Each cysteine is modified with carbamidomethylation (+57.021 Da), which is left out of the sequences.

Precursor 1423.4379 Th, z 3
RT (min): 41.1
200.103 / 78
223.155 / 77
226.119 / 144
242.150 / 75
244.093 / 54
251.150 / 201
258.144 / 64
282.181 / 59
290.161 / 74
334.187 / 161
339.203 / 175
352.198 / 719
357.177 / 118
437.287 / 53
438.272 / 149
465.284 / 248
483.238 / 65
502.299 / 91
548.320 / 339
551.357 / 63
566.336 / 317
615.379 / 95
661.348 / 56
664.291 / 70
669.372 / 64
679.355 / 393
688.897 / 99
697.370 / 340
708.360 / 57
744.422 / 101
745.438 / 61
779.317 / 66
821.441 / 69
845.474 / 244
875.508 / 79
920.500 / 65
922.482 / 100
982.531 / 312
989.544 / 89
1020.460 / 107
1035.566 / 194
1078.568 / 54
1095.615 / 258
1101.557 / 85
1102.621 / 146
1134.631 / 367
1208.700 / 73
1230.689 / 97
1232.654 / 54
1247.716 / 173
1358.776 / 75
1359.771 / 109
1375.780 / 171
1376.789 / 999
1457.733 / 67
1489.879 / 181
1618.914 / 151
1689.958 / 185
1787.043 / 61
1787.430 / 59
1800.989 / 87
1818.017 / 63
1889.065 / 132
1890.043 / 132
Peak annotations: 502.299 y4 | 615.379 y5 +L | 744.422 y6 +E | 845.474 y7 +T | 982.531 y8 +H | 1095.615 y9 +L | 548.320 y9++ | 1208.700 y10 +I | 1376.789 y12 +PA | 688.897 y12++ | 1489.879 y13 +L | 745.438 y13++ | 1618.914 y14 +E | 1689.958 y15 +A | 1818.017 y16 +Q | 1889.065 y17 +A | 352.198 b3 +TIH | 465.284 b4 +L | 566.336 b5 +T | 697.370 b6 +M | 922.482 b8 +PQ | 1035.566 b9 +L | 1134.631 b10 +V | 1247.716 b11 +L | 1375.780 b12 +Q | 258.144 y2-NH3 | 1359.771 y12-NH3 | 1800.989 y16-NH3 | 334.187 b3-H2O | 679.355 b6-H2O | 1230.689 b11-NH3 | 437.287 a4 | 669.372 a6 | 200.103 int(AQ) | 223.155 int(IH-CO) | 226.119 int(PQ) | 242.150 int(QL) | 244.093 int(QD) | 251.150 int(IH) | 282.181 int(LPA) | 339.203 int(PQL) | 357.177 int(DLQ) | 438.272 int(PQLV) | 483.238 int(HLTM) | 551.357 int(PQLVL)
Possible sequences: {"TIHLTMPQLVLQGSYDLQDLLAQAELPAILHTELNLQK": "99%"}
PTMs: none
Theoretical neutral mass: 4267.2926 Da
Share of listed intensity explained: 85%
Backbone bonds with an ion: 22 of 37
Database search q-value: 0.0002
Protein match: Angiotensinogen (AGT, P01019)
Order taken from the database: T1-H3, P7-Q8, G13-L21, P27-A28, N35-K38

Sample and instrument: Species sampled: Homo sapiens. Recorded for this sample: material: serum; clinical group: HLA-conferred type 1 diabetes risk; time: time of delivery. The protease here was trypsin. Note that the data were acquired on Q Exactive HF with HCD fragmentation.